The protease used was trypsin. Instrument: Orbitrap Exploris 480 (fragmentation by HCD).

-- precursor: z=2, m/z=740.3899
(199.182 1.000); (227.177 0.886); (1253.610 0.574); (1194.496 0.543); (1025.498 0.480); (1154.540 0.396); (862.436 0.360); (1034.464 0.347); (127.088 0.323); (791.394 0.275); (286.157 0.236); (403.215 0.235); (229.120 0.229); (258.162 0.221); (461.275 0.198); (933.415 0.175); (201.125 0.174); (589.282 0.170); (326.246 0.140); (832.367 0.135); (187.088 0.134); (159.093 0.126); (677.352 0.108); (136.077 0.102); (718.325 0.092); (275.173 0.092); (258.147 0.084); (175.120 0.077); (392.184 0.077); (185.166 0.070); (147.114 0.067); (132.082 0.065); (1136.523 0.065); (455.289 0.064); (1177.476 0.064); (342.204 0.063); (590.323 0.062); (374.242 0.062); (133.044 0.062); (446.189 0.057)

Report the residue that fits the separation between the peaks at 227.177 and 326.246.
It works out to 99.069, which fits valine (V) (residue mass 99.068).

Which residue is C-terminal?
Lysine, K.

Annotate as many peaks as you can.
136.077 (Y immonium), 147.114 (y1), 199.182 (a2), 201.125 (int(VE-CO)), 227.177 (b2), 229.120 (int(VE)), 258.147 (y2-NH3), 275.173 (y2), 326.246 (b3), 342.204 (int(IVE)), 374.242 (y3), 392.184 (int(VEY)), 455.289 (b4), 461.275 (y4), 590.323 (y5), 677.352 (y6), 791.394 (y7), 862.436 (y8), 1025.498 (y9), 1136.523 (y10-H2O), 1154.540 (y10), 1253.610 (y11)

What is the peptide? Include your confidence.
IIVEYANSESVQK
Estimated probability: 99%
Lower-ranked matches: none found

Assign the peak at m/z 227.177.
m/z 227.177 is assigned as b2, that is, the first 2 residues (II), charge 1+.

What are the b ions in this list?
b2, b3 and b4.

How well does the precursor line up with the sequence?
The m/z calculates to 740.3881, so the error is +2.4 ppm.

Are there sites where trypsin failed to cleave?
The peptide contains none.